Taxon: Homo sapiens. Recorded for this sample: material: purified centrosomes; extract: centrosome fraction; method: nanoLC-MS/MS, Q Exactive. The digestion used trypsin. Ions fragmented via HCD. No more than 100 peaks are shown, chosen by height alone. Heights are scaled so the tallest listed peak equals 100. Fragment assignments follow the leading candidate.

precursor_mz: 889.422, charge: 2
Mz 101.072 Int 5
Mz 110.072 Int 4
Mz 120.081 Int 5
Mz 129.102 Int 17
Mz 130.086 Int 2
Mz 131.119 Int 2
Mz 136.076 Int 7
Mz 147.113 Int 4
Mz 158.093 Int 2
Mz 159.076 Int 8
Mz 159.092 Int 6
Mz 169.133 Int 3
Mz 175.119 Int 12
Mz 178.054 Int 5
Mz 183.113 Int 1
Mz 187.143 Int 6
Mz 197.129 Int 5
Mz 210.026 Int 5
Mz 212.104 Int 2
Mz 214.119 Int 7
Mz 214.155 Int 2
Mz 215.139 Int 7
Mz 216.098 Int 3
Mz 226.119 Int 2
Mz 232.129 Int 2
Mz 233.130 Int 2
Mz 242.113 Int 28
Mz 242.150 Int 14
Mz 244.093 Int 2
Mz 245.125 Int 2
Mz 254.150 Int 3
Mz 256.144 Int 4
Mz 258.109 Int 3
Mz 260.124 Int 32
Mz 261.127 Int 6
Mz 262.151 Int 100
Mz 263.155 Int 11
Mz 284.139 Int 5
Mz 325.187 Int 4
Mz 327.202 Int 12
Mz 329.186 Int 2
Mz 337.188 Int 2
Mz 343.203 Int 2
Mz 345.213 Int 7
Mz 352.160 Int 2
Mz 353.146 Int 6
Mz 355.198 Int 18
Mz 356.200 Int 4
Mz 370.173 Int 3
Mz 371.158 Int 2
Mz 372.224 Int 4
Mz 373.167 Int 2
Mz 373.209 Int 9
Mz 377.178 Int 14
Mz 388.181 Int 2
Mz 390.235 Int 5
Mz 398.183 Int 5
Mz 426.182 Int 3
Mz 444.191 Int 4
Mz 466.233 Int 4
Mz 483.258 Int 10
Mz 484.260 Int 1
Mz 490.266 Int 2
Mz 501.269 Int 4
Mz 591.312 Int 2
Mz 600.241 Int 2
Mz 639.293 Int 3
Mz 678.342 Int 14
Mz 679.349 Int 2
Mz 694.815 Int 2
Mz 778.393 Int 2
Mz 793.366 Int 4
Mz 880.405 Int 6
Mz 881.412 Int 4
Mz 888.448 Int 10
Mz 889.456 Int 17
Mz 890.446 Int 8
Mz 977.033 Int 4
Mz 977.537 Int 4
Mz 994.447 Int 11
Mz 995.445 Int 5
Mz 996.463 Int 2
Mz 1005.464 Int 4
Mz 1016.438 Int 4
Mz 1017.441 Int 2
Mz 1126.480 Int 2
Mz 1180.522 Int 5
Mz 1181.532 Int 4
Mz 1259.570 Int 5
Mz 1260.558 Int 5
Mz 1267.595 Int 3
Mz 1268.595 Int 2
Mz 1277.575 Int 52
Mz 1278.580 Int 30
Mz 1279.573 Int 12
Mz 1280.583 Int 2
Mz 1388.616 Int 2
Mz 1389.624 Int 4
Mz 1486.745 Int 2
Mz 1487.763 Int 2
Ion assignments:
- 175.119: y1
- 262.151: y2
- 377.178: y3
- 490.266: y4
- 591.312: y5
- 678.342: y6
- 793.366: y7
- 880.405: y8
- 994.447: y9
- 1180.522: y10
- 1277.575: y11
- 639.293: y11 2+
- 159.076: b2
- 260.124: b3
- 373.209: b4
- 501.269: b5
- 158.093: y1-NH3
- 245.125: y2-NH3
- 1259.570: y11-H2O
- 1260.558: y11-NH3
- 1388.616: y12-NH3
- 694.815: y12-NH3 2+
- 242.113: b3-H2O
- 355.198: b4-H2O
- 483.258: b5-H2O
- 232.129: a3
- 345.213: a4
- 187.143: TL-CO internal
- 197.129: TL-H2O internal
- 214.155: LQ-CO internal
- 215.139: TL internal
- 226.119: QP internal
- 242.150: LQ internal
- 256.144: PW-CO internal
- 284.139: PW internal
- 398.183: PWN internal
- 600.241: PWNSD internal
- 101.072: imm(Q)
- 159.092: imm(W)
- 261.127: b3 isotope
- 263.155: y2 isotope
- 356.200: b4-H2O isotope
- 484.260: b5-H2O isotope
- 679.349: y6 isotope
- 881.412: y8 isotope
- 995.445: y9 isotope
- 1181.532: y10 isotope
- 1278.580: y11 isotope
- 1279.573: y11 2nd isotope
- 1280.583: y11 3rd isotope
Candidate: TGTLQPWNSDSTLN(deam)SR
P(correct): 99%
Molecular formula: C74H116N22O29 | Calculated mass: 1776.8279 Da | Matched intensity: 71% | Species: Homo sapiens | Neutral mass: 1776.829 Da